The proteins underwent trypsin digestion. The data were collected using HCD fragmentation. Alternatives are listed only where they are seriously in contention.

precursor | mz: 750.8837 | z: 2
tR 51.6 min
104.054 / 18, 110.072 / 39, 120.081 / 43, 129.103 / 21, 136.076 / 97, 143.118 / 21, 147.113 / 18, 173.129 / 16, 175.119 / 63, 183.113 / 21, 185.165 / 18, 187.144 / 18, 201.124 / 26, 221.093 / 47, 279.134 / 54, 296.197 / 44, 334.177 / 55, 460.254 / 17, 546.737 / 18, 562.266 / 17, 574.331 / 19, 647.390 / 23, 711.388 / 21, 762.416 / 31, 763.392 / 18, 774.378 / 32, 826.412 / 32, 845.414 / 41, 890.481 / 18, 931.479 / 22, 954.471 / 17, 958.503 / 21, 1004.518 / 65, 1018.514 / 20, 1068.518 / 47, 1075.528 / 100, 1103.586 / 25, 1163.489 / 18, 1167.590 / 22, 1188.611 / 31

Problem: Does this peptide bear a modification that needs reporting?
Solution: Yes. Modification list: oxidation on M10.

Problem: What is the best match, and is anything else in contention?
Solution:
* YGIVNQDYIM(ox)LR [near certain, 99%]

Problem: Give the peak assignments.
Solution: imm. M 104.054, imm. Y 136.076, y1 175.119, b2 221.093, b3 334.177, y5-64 647.390, y5 711.388, y6-64 762.416, y6 826.412, y7 954.471, y8-64 1004.518, y8 1068.518, y9-64 1103.586, y9 1167.590
Likely co-fragmented peptide: ADRDESSPYAAMLAAQDVADR (3+), giving y4 460.254, y7 774.378, y8 845.414, y9 958.503